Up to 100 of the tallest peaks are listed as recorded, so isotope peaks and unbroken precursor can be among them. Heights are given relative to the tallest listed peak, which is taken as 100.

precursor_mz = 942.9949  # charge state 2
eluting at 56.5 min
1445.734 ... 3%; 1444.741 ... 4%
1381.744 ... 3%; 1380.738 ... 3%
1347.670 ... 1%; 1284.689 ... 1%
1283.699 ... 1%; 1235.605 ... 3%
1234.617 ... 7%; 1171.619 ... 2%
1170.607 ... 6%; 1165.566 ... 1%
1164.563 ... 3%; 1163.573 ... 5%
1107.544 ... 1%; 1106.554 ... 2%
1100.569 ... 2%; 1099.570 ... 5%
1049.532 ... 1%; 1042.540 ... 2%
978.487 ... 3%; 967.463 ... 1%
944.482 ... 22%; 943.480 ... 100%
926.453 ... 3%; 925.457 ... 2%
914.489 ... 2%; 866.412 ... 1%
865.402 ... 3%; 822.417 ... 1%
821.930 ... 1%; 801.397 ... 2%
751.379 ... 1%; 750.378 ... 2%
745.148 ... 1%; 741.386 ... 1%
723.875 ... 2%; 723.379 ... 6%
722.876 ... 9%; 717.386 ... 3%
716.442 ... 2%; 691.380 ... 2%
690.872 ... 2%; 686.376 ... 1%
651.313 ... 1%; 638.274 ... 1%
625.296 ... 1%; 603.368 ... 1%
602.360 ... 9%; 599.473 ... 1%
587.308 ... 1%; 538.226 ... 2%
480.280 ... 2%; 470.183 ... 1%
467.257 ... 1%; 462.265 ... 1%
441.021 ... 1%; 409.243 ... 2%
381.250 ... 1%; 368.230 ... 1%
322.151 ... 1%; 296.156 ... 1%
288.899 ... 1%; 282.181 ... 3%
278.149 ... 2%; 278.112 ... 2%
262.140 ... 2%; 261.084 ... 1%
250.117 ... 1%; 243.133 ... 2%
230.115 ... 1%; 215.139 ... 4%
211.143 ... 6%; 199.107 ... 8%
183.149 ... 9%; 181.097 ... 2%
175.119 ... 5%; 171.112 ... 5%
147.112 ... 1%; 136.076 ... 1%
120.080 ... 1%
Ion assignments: y1 = 175.119, a2 = 215.139, b2 = 243.133, int. PIA = 282.181, y2 = 322.151, int. IPTP = 409.243, int. PTPIA = 480.280, y4 = 538.226, y5 = 651.313, y14-CH4SO²⁺ = 690.872, y14-CH4SO²⁺ 13C = 691.380, y14²⁺ = 722.876, y14²⁺ 13C = 723.379, y14²⁺ 13C2 = 723.875, y6 = 750.378, y6 13C = 751.379, y16²⁺ = 821.930, y7 = 865.402, y7 13C = 866.412, y8-CH4SO = 914.489, y8 = 978.487, y9 = 1049.532, y11-CH4SO = 1099.570, y11-CH4SO 13C = 1100.569, y10 = 1106.554, y11 = 1163.573, y12-CH4SO = 1170.607, y12-CH4SO 13C = 1171.619, y12 = 1234.617, y13-CH4SO = 1283.699, y13 = 1347.670, y14-CH4SO = 1380.738, y14-CH4SO 13C = 1381.744, y14 = 1444.741, y14 13C = 1445.734
Call: EIPTPIAGGAIDVLSEM[Oxidation]R - uncertain or EIPTPLAGGAIDVLSEM[Oxidation]R - uncertain
Measured neutral mass: 1883.975 Da

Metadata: Digestion enzyme: trypsin. For these measurements the instrument was Q Exactive and fragmentation was done by HCD.